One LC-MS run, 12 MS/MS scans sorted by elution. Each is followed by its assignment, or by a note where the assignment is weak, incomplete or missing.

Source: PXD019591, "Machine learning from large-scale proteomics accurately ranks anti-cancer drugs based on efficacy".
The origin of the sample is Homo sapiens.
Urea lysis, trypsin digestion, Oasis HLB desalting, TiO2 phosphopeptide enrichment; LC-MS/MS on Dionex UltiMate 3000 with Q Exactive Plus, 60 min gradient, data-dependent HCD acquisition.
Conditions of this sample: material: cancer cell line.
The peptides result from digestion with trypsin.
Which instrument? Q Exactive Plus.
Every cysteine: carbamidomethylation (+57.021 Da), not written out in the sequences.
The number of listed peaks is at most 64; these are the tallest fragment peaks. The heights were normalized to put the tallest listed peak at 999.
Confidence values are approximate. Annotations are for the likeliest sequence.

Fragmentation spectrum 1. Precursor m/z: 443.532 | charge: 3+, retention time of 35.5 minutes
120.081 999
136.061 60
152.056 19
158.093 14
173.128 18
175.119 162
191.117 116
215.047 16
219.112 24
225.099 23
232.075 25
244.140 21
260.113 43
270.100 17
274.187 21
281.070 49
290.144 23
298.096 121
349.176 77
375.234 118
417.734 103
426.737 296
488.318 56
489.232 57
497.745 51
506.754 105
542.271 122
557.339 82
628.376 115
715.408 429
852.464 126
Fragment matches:
175.12	y1 +R
274.19	y2 +V
375.23	y3 +T
488.32	y4 +L
219.11	b2 +FA
158.09	y1-NH3
557.34	y5-H3PO4
628.38	y6-H3PO4
715.41	y7-H3PO4
852.46	y8-H3PO4
426.74	y8-H3PO4++
506.75	y9-H3PO4++
542.27	y10-H3PO4++
191.12	a2
225.10	int(HS)
232.08	int(AC)
270.10	int(CH-CO)
298.10	int(CH)
120.08	imm(F)
Top candidate: FACHSAS(ph)LTVR (95%)

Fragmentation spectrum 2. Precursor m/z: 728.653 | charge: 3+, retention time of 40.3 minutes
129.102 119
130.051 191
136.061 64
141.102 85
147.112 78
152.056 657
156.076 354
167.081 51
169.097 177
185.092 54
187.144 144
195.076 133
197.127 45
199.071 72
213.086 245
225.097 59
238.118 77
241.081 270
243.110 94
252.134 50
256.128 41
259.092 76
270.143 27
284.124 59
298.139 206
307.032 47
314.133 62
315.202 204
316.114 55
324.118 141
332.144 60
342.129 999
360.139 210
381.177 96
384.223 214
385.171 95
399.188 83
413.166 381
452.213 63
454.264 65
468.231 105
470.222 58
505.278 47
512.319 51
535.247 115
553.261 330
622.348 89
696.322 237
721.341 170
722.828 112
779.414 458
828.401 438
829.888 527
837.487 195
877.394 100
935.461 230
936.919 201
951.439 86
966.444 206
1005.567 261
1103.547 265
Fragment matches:
147.11	y1 +K
315.20	y3 +PA
935.46	y8
468.23	y8++
1103.55	y10 +PA
877.39	y16++
130.05	b1 +(ac)-S
259.09	b2 +E
360.14	b3 +T
129.10	y1-H2O
384.22	y4-H3PO4
512.32	y5-H3PO4
837.49	y8-H3PO4
1005.57	y10-H3PO4
828.40	y16-H3PO4++
241.08	b2-H2O
342.13	b3-H2O
413.17	b4-H2O
332.14	a3
141.10	int(AP-CO)
169.10	int(AP)
197.13	int(PV)
252.13	int(TAP-H2O)
270.14	int(TAP)
298.14	int(PAE)
399.19	int(ETAP)
454.26	int(PVEK)
470.22	int(PAETA)
Top candidate: (ac)-SETAPAETAT(ph)PAPVEKS(ph)PAK (80%); else (ac)-SETAPAET(ph)ATPAPVEKS(ph)PAK (15%)
Same sequence; the site is what is uncertain.

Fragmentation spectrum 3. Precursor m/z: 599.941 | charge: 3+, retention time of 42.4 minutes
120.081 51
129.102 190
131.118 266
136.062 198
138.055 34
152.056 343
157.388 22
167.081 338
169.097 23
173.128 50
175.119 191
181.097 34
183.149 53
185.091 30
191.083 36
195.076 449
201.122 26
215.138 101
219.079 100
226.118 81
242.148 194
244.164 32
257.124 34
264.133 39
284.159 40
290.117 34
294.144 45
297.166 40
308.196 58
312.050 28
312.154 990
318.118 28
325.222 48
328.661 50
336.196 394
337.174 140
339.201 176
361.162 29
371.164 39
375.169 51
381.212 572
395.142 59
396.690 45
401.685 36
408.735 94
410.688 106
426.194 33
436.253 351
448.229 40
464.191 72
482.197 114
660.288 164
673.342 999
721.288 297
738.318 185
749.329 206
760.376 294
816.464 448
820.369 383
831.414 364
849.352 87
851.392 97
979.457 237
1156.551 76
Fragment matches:
175.12	y1 +R
448.23	y3 +LC
673.34	y5 +PQ
337.17	y5++
760.38	y6 +S
831.41	y7 +A
395.14	b3 +ARS(ph)
290.12	b5++ +PS
749.33	b7 +VA
375.17	b7++
820.37	b8 +A
410.69	b8++
318.12	y2-NH3
328.66	y5-NH3++
297.17	b3-H3PO4
660.29	b6-H2O
401.69	b8-H2O++
242.15	int(VAA)
284.16	int(PSV)
339.20	int(PQL)
Top candidate: ARS(ph)PSVAAM(ox)ASPQLCR (98%)

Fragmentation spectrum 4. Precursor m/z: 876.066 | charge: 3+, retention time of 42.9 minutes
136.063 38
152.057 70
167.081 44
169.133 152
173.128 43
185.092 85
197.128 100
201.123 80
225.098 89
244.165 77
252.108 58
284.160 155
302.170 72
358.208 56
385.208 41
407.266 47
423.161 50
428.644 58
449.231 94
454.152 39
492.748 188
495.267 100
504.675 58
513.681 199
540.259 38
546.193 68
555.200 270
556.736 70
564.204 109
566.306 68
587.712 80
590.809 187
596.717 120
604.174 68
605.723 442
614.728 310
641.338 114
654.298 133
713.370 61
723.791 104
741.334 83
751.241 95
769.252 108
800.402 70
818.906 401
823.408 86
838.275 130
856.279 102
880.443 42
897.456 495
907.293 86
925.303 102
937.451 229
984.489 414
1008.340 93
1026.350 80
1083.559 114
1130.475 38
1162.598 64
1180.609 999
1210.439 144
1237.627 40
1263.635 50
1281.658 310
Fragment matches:
244.17	y2 +PK
358.21	y3 +N
495.27	y4 +H
566.31	y5 +A
713.37	y6 +F
800.40	y7 +S
897.46	y8 +P
449.23	y8++
984.49	y9 +S
492.75	y9++
1083.56	y10 +V
1180.61	y11 +P
590.81	y11++
1281.66	y12 +T
225.10	b2 +HS
769.25	b6
856.28	b7 +S
428.64	b7++
723.79	b13++
1162.60	y11-H2O
1263.64	y12-H2O
423.16	b4-H3PO4
604.17	b5-H2O
751.24	b6-H2O
838.28	b7-H2O
925.30	b8-H2O
1026.35	b9-H2O
513.68	b9-H2O++
564.20	b10-H2O++
614.73	b11-H2O++
167.08	int(SP-H2O)
169.13	int(PV-CO)
173.13	int(TV-CO)
185.09	int(SP)
197.13	int(PV)
201.12	int(TV)
252.11	int(HN)
284.16	int(PVS)
302.17	int(TTV)
385.21	int(TPVS)
540.26	int(PSFAH)
654.30	int(PSFAHN)
Top candidate: HSS(ph)ETFSSTTTVTPVSPSFAHNPK (80%); else HS(ph)SETFSSTTTVTPVSPSFAHNPK (10%); else HSSET(ph)FSSTTTVTPVSPSFAHNPK (5%)
Same sequence; the site is what is uncertain.

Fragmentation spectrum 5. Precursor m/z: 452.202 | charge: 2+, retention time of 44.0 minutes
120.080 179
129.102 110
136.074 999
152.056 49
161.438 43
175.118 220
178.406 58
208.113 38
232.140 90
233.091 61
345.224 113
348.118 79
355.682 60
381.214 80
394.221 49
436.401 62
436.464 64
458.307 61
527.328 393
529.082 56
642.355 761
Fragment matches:
175.12	y1 +R
232.14	y2 +G
345.22	y3 +L
458.31	y4 +L
527.33	y5-H3PO4
642.36	y6-H3PO4
348.12	b3-H3PO4
136.07	imm(Y)
Top candidate: YDS(ph)LLGR (98%)

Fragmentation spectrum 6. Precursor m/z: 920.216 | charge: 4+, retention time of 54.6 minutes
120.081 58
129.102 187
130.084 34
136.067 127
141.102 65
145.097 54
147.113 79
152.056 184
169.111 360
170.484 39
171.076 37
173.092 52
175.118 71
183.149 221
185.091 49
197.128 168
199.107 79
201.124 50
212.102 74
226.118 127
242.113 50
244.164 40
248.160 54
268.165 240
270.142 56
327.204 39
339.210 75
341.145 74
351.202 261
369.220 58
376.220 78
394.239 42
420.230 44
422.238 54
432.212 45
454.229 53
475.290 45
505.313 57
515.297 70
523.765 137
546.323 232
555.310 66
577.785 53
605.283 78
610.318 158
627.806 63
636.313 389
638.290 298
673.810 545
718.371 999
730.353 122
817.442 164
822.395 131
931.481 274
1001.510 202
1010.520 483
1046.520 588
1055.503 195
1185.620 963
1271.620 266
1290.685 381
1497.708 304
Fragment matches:
147.11	y1 +K
248.16	y2 +T
376.22	y3 +Q
475.29	y4 +V
546.32	y5 +A
718.37	y7 +GD
817.44	y8 +V
931.48	y9 +N
1271.62	y12 +PNE
636.31	y12++
1497.71	y14 +PE
1010.52	y19++
173.09	b2 +TA
270.14	b3 +P
129.10	y1-H2O
130.08	y1-NH3
627.81	y12-NH3++
1001.51	y19-H2O++
1185.62	y23-H3PO4++
1290.69	y25-H3PO4++
351.20	b4-H2O
422.24	b5-H2O
610.32	b7-H2O
145.10	a2
185.09	int(PS)
197.13	int(PV)
199.11	int(TP)
212.10	int(PN)
268.17	int(APV)
327.20	int(PTK)
341.15	int(EPN)
Top candidate: TAPVASTPSSTPIPALS(ph)PPTKVPEPNENVGDAVQTK (85%)

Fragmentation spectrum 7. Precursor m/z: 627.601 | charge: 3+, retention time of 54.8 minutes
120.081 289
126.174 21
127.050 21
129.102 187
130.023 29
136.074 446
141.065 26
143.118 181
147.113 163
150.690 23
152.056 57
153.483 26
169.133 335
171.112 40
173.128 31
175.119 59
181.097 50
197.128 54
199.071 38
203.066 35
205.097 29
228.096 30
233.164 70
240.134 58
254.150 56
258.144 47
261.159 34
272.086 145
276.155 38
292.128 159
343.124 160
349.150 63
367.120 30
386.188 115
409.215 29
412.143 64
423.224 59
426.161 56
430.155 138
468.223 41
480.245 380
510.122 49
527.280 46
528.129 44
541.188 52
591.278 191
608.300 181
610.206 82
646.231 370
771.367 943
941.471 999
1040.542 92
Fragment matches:
147.11	y1 +K
276.16	y2 +E
423.22	y3 +F
480.25	y4 +G
608.30	y5 +Q
771.37	y6 +Y
386.19	y6++
941.47	y8 +GI
1040.54	y9 +V
203.07	b2 +SD
528.13	b5 +S(ph)AS
129.10	y1-H2O
258.14	y2-H2O
591.28	y5-NH3
272.09	b3-H3PO4
343.12	b4-H3PO4
430.16	b5-H3PO4
510.12	b5-H2O
646.23	b7-H3PO4
143.12	int(GI-CO)
169.13	int(PV-CO)
171.11	int(GI)
197.13	int(PV)
205.10	int(GF)
254.15	int(PVG)
292.13	int(YQ)
349.15	int(YQG)
120.08	imm(F)
136.07	imm(Y)
Top candidate: SDS(ph)ASSEPVGIYQGFEK (85%); else S(ph)DSASSEPVGIYQGFEK (5%)
Same sequence; the site is what is uncertain.

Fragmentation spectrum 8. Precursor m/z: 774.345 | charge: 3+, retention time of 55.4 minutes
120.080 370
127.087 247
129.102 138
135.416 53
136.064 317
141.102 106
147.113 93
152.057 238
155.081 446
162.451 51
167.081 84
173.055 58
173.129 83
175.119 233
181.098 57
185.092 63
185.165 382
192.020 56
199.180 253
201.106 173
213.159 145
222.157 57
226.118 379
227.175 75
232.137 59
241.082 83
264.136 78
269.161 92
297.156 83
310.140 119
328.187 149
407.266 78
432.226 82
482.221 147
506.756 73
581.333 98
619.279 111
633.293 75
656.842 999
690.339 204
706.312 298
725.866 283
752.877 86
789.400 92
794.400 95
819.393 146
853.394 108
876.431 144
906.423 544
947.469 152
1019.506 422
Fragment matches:
175.12	y1 +R
482.22	y3 +FC
619.28	y4 +H
310.14	y4++
706.31	y5 +S
819.39	y6 +L
906.42	y7 +S
1019.51	y8 +L
656.84	y11++ +PPV
155.08	b2 +GP
226.12	b3 +A
297.16	b4 +A
127.09	a2
269.16	a4
185.17	int(VL-CO)
213.16	int(VL)
407.27	int(PPVL)
120.08	imm(F)
Top candidate: GPAAEEEASS(ph)PPVLSLSHFCR (80%); else GPAAEEEAS(ph)SPPVLSLSHFCR (20%)
Same sequence; the site is what is uncertain.

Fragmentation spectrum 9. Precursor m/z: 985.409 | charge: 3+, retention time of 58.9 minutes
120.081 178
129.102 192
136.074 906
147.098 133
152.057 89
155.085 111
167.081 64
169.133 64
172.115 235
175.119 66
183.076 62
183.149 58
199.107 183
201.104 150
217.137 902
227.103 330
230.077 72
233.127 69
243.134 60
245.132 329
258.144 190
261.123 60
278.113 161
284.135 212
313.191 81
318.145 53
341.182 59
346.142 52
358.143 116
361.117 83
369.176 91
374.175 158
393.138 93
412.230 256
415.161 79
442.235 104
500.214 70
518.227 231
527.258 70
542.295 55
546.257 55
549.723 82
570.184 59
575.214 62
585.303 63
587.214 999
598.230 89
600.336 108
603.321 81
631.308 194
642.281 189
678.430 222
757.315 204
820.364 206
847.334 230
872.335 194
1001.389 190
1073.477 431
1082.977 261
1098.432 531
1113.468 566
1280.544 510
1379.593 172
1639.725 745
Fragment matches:
412.23	y3 +HQK
527.26	y4 +D
642.28	y5 +D
757.32	y6 +D
872.34	y7 +D
1001.39	y8 +E
1098.43	y9 +P
549.72	y9++
245.13	b2 +ML
374.18	b3 +E
518.23	b5 +SG
631.31	b6 +L
129.10	y1-H2O
258.14	y2-NH3
1280.54	y11-H3PO4
1379.59	y12-H3PO4
1639.73	y14-H3PO4
820.36	y14-H3PO4++
1113.47	y19-H3PO4++
500.21	b5-H2O
217.14	a2
603.32	a6
199.11	int(PE-CO)
227.10	int(PE)
230.08	int(ND)
233.13	int(PY-CO)
243.13	int(LE)
261.12	int(PY)
358.14	int(PEM)
361.12	int(MND)
587.21	int(PEMND)
136.07	imm(Y)
Top candidate: MLESGLPEMNDPYVLS(ph)PEDDDDHQK (99%)

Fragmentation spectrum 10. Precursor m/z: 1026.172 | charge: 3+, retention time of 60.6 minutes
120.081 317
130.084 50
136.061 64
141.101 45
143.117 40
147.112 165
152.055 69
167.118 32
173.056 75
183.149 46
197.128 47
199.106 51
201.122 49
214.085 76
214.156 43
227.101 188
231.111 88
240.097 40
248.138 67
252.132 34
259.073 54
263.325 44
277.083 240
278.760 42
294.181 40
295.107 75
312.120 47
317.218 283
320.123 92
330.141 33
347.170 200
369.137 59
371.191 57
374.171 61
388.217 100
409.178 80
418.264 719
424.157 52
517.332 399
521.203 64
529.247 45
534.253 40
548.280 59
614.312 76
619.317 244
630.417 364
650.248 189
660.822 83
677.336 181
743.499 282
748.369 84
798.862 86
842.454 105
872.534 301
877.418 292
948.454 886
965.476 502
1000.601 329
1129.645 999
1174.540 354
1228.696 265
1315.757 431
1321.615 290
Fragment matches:
147.11	y1 +K
317.22	y3 +GI
418.26	y4 +T
517.33	y5 +V
630.42	y6 +L
743.50	y7 +I
872.53	y8 +E
1000.60	y9 +Q
1129.65	y10 +E
347.17	b3 +QFA
965.48	b9
130.08	y1-NH3
201.12	y4-NH3++
330.14	b3-NH3
677.34	b6-NH3
748.37	b7-NH3
877.42	b8-NH3
948.45	b9-NH3
1174.54	b11-NH3
1321.62	b12-NH3
660.82	b12-H2O++
798.86	b14-H2O++
248.14	a2
199.11	int(PE-CO)
227.10	int(PE)
259.07	int(M(ox)E-H2O)
277.08	int(M(ox)E)
295.11	int(FM(ox))
371.19	int(QEI)
374.17	int(PEF)
409.18	int(HAEA)
521.20	int(PEFM(ox))
548.28	int(PIHAE)
619.32	int(PIHAEA)
650.25	int(PEFM(ox)E)
120.08	imm(F)
Top candidate: QFAPIHAEAPEFM(ox)EM(ox)SVEQEILVTGIK (99%)

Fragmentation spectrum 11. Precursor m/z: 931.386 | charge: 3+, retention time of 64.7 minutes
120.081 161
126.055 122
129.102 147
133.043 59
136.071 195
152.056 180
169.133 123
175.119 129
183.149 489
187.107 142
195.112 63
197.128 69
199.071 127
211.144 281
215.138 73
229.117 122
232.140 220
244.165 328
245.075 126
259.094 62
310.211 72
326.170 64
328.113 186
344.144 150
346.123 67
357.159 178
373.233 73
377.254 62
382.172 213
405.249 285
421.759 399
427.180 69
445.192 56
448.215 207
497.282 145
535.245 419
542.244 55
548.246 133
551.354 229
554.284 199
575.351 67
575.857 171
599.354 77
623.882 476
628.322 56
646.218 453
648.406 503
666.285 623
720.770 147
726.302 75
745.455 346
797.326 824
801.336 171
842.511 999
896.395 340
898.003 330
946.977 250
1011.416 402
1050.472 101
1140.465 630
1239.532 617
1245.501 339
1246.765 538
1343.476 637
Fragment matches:
175.12	y1 +R
232.14	y2 +G
448.22	y4 +SE
535.25	y5 +S
666.29	y6 +M
797.33	y7 +M
896.40	y8 +V
1011.42	y9 +D
1140.47	y10 +E
1239.53	y11 +V
726.30	b6
1343.48	b11
720.77	b12++ +P
497.28	b5-H3PO4
628.32	b6-H3PO4
1245.50	b11-H3PO4
310.21	int(PIV)
344.14	int(VED)
554.28	int(PIVED)
Top candidate: RGTS(ph)LMEDDEEPIVEDVMMSSEGR (70%); else RGT(ph)SLMEDDEEPIVEDVMMSSEGR (30%)
Same sequence; the site is what is uncertain.

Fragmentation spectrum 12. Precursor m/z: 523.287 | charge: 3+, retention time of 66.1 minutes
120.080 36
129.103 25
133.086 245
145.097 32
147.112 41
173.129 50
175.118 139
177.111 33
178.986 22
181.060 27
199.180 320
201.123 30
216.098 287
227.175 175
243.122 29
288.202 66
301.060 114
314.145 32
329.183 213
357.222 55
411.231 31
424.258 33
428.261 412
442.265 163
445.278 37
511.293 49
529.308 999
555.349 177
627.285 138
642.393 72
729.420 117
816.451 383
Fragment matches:
175.12	y1 +R
288.20	y2 +L
627.29	y5 +TAS(ph)
314.15	y5++
227.18	b2 +LI
442.27	b4 +SQ
555.35	b5 +I
357.22	y3-H3PO4
428.26	y4-H3PO4
529.31	y5-H3PO4
642.39	y6-H3PO4
729.42	y7-H3PO4
816.45	y8-H3PO4
424.26	b4-H2O
199.18	a2
173.13	int(IS-CO)
201.12	int(IS)
216.10	int(SQ)
329.18	int(ISQ)
Top candidate: LISQIVSSITAS(ph)LR (99%)